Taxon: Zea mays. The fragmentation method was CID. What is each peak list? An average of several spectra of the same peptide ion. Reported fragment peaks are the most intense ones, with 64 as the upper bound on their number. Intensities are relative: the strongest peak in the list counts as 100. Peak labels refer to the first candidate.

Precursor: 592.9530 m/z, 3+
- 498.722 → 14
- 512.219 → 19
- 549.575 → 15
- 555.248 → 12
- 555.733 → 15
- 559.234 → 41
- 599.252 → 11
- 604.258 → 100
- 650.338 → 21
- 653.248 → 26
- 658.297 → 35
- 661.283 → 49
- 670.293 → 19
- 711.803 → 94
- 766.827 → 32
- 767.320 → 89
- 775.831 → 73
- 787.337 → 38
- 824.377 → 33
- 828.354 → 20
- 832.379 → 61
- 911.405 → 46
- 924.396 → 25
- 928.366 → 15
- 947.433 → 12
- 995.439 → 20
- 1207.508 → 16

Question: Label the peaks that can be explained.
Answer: 559.234 y4 | 658.297 y5 +V | 787.337 y6 +E | 924.396 y7 +H | 995.439 y8 +A | 555.733 y9^2+ +D | 1207.508 y10 +P | 604.258 y10^2+ | 661.283 y11^2+ +N | 711.803 y12^2+ +T | 775.831 y13^2+ +Q | 832.379 y14^2+ +L | 555.248 y14^3+ | 766.827 y13-H2O^2+ | 767.320 y13-NH3^2+ | 650.338 b6-NH3

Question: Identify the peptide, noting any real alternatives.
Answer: ILQTNPDAHEVHC[+57.0215]SR
Reliability: 99%